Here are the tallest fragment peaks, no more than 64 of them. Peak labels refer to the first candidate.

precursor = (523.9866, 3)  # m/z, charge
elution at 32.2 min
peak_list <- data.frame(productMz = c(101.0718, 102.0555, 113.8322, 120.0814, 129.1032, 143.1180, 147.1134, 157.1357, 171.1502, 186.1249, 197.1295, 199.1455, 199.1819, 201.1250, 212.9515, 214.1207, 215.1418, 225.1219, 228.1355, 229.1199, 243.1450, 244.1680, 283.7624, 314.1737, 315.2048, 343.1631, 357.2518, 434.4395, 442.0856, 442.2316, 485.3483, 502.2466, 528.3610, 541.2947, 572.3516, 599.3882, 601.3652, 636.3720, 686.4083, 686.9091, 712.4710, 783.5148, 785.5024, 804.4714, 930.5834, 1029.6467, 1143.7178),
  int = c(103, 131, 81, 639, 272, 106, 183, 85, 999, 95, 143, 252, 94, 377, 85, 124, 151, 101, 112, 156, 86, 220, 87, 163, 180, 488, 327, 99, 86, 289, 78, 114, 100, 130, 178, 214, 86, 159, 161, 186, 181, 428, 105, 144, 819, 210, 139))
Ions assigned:
ion	m/z
y1+ +K	147.11
y3+ +PL	357.25
y4+ +K	485.35
y5+ +N	599.39
y6+ +I	712.47
y7+ +A	783.51
y8+ +F	930.58
y9+ +V	1029.65
y10++ +N	572.35
y12++ +DI	686.41
b2+ +VV	199.15
b3+ +D	314.17
y1-H2O+	129.10
a2+	171.15
internal-NV-CO	186.12
internal-DI-CO	201.13
internal-NV	214.12
internal-IN	228.14
internal-DI	229.12
internal-NK	243.15
internal-DIN	343.16
internal-VDIN	442.23
imm. F	120.08
y12++ isotope	686.91
Candidate sequences:
* VVDINVFAINKPLK (confidence 99%)
PTMs: none; Molecular formula: C74H124N18O19; Explained intensity: 72%; Backbone bonds with an ion: 11 of 13; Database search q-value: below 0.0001; Protein: DUF1565 domain-containing protein (C3Y92_18360, A0A4P6HQU8); Stretches of unproven order: P12-L13

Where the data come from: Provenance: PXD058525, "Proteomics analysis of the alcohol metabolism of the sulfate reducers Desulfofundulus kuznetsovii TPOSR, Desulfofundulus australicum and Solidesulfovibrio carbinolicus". Sample conditions: material: cells; genotype: wild type; treatment: electron donor: methanol; dose: 20 mM; medium: sulfate basal medium with cobalt and vitamin B12; time: mid-exponential phase. The protease here was trypsin. Data were collected with HCD fragmentation on Orbitrap Exploris 480.